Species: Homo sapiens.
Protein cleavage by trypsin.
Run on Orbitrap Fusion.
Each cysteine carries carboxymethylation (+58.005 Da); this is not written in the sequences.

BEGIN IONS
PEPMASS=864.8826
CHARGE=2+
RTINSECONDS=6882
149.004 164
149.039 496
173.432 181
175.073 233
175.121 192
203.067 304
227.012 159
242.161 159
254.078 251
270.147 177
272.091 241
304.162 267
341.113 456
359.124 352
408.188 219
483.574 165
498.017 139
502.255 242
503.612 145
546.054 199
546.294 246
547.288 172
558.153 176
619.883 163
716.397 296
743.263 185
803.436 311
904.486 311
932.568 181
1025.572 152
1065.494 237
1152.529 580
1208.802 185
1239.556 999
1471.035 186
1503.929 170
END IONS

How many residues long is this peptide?
Residue count: 16.

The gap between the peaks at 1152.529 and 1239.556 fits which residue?
They sit 87.027 apart, and that matches serine (S) (residue mass 87.032).

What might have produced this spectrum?
1. DSSSLSSCTSGILEER - 0.99

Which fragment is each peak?
* 175.073 = a2
* 175.121 = y1
* 203.067 = b2
* 272.091 = b3-H2O
* 304.162 = y2
* 359.124 = b4-H2O
* 546.294 = y4
* 716.397 = y6
* 803.436 = y7
* 904.486 = y8
* 1065.494 = y9
* 1152.529 = y10
* 1239.556 = y11

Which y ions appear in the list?
y1, y2, y4, y6, y7, y8, y9, y10 and y11.

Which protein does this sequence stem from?
Cdc42 effector protein 4 (CDC42EP4, Q9H3Q1), residues 306 to 321.

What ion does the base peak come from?
m/z 1239.556: y11, the last 11 residues (SSCTSGILEER), charge 1+.